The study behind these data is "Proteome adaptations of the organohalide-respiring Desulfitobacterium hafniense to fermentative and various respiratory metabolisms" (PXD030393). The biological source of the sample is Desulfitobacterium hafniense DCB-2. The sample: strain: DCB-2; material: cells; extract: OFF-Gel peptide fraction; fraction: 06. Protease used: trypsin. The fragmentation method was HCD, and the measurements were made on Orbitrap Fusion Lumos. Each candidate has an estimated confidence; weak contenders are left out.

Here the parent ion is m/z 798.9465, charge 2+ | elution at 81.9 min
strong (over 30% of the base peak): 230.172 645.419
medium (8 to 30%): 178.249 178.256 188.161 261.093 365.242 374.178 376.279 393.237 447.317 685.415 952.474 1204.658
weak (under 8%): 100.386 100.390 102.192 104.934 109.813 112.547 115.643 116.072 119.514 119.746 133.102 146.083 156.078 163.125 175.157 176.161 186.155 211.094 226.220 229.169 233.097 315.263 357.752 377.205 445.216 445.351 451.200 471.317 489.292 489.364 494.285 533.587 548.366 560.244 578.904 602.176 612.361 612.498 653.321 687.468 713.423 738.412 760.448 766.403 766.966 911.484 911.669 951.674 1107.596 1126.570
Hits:
  [TMT6plex]-YPM[Dioxidation]LADPTAK[TMT6plex] (90%)
Modifications: a TMT 6/10/11-plex tag on the N-terminus, dioxidation on M3 and a TMT 6/10/11-plex tag on K10 | Molecular formula: C66[13C]8H119N13[15N]2O21S | Calculated mass: 1595.8635 Da | Share of listed intensity explained: 62% | Bonds covered: 9 of 9 | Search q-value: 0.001 | From protein: Alkyl hydroperoxide reductase C (Dhaf_0476, B8FTZ4) | Residues: 94-103 | Species: Desulfitobacterium hafniense | Stretches of unproven order: none
Fragment matches: 230.172 [intact tag] | 365.242 [a1] | 374.178 [int(PM[Dioxidation]L)] | 376.279 [y1] | 393.237 [b1] | 445.216 [int(PM[Dioxidation]LA)] | 447.317 [y2] | 548.366 [y3] | 560.244 [int(PM[Dioxidation]LAD)] | 645.419 [y4] | 653.321 [b3] | 738.412 [a4] | 760.448 [y5] | 766.403 [b4] | 952.474 [b6] | 1107.596 [y8] | 1204.658 [y9]